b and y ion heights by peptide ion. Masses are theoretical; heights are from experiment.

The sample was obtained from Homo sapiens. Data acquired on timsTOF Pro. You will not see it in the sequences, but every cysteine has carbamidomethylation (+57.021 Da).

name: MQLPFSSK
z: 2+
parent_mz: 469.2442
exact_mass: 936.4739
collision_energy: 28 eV
data:
  234.145: 49  # y2
  260.106: 47  # b2
  321.177: 65  # y3
  468.245: 19  # y4
  470.243: 36  # b4
  565.298: 100  # y5
  678.382: 70  # y6
  806.441: 39  # y7

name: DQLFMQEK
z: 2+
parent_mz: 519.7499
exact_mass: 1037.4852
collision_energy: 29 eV
data:
  244.093: 68  # b2
  276.155: 47  # y2
  357.177: 62  # b3
  404.214: 36  # y3
  535.254: 100  # y4
  682.323: 62  # y5
  795.407: 62  # y6
  892.387: 36  # b7

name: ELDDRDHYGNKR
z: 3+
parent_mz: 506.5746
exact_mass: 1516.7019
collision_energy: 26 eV
data:
  441.191: 73  # b7++
  474.278: 100  # y4
  580.781: 65  # y9++
  637.342: 66  # y5
  638.295: 55  # y10++
  744.316: 29  # b6
  774.401: 32  # y6
  881.375: 24  # b7
  1101.460: 38  # b9

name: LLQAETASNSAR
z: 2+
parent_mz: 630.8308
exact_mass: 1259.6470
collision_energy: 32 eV
data:
  355.234: 38  # b3
  426.271: 52  # b4
  447.231: 52  # y4
  534.263: 37  # y5
  555.314: 47  # b5
  605.300: 69  # y6
  706.348: 42  # y7
  835.390: 58  # y8
  906.428: 100  # y9
  1034.486: 69  # y10

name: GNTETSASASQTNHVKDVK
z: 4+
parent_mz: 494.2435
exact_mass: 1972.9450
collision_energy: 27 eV
data:
  470.764: 82  # y8++
  578.309: 66  # y10++
  590.242: 40  # b6
  613.828: 100  # y11++
  839.473: 52  # y7
  851.424: 19  # y16++
  940.521: 47  # y8

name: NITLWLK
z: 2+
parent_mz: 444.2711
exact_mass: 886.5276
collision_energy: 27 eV
data:
  260.197: 96  # y2
  329.182: 36  # b3
  446.276: 45  # y3
  559.360: 71  # y4
  660.408: 100  # y5
  773.492: 88  # y6

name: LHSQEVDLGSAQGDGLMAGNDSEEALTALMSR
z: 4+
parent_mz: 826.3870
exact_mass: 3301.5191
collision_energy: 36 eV
data:
  393.191: 57  # y3
  490.246: 72  # b9++
  506.276: 81  # y4
  569.280: 8  # b11++
  577.313: 69  # y5
  633.310: 61  # b12++
  678.360: 75  # y6
  694.352: 23  # b6
  719.334: 56  # b14++
  747.349: 69  # y14++
  791.444: 60  # y7
  804.387: 76  # b16++
  809.379: 53  # b7
  862.482: 44  # y8
  905.425: 83  # b18++
  922.463: 42  # b8
  933.440: 78  # y18++
  979.484: 8  # b9
  991.524: 59  # y9
  1048.471: 43  # b21++
  1119.012: 9  # y22++
  1137.553: 46  # b11
  1221.030: 100  # b24++

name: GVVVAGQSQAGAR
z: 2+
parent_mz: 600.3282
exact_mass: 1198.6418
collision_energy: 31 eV
data:
  256.166: 66  # b3
  355.234: 99  # b4
  374.215: 91  # y4
  426.271: 70  # b5
  502.273: 46  # y5
  589.305: 100  # y6
  717.364: 56  # y7
  774.385: 96  # y8
  845.422: 65  # y9
  944.491: 38  # y10
  1043.559: 58  # y11

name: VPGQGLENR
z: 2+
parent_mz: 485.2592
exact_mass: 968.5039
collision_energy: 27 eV
data:
  289.162: 63  # y2
  418.204: 10  # y3
  531.289: 21  # y4
  552.314: 21  # b6
  588.310: 53  # y5
  681.357: 17  # b7
  716.369: 38  # y6
  773.390: 100  # y7
  870.443: 9  # y8

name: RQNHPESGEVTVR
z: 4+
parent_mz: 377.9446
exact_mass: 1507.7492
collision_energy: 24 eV
data:
  375.235: 80  # y3
  381.686: 100  # b6++
  399.210: 78  # b3
  453.712: 40  # b8++
  536.269: 61  # b4

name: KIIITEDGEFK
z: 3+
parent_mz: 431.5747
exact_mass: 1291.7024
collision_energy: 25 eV
data:
  242.186: 21  # b2
  294.181: 71  # y2
  355.270: 100  # b3
  423.224: 24  # y3
  468.354: 60  # b4
  480.245: 38  # y4
  569.402: 41  # b5
  595.272: 87  # y5
  698.445: 52  # b6
  724.315: 29  # y6
  813.472: 12  # b7
  825.362: 26  # y7
  870.493: 38  # b8